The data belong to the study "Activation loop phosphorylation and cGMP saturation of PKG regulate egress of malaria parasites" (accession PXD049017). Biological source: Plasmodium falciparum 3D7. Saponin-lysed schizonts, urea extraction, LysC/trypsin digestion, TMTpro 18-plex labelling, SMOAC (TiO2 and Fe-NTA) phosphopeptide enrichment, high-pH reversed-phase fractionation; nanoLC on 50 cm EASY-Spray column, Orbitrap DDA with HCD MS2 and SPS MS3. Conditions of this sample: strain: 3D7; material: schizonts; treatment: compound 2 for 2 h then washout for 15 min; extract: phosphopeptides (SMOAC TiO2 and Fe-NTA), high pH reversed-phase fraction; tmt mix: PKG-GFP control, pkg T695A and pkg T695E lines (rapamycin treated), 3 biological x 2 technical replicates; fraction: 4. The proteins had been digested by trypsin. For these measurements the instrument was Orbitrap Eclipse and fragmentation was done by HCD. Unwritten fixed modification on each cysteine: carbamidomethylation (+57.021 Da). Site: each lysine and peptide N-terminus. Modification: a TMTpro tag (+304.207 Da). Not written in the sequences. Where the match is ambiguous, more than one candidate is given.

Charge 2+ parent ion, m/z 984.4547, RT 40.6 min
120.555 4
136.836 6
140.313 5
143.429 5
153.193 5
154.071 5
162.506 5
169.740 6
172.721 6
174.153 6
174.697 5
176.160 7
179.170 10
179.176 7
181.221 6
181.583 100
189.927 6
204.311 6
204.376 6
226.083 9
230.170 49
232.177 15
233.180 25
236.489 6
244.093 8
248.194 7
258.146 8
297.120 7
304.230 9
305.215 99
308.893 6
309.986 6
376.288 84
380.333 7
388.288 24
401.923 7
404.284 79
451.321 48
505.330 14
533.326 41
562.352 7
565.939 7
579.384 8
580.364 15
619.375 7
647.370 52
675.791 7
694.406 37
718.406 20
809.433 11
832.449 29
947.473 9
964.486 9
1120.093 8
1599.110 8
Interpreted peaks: y1 +K at 451.321 | y2 +E at 580.364 | y3 +N at 694.406 | y4 +D at 809.433 | b1 +V at 404.284 | b2 +E at 533.326 | b3 +N at 647.370 | b4 +A at 718.406 | b5 +N at 832.449 | y2-H2O at 562.352 | a1 at 376.288 | a2 at 505.330 | a3 at 619.375 | int(EN-H2O) at 226.083 | int(EN) at 244.093 | whole tag at 305.215
Best hit: VENANCS(ph)DNEK (secure, 99%)
Modifications: phosphorylation on S7
Molecular formula: C64[13C]14H129N18[15N]4O32PS
Mass error: -0.2 ppm
Bond coverage: 9 of 10
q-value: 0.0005
Protein match: Ribosome quality control complex subunit 2 (PF3D7_1202600, A0A144A0J9)
Taxon: Plasmodium falciparum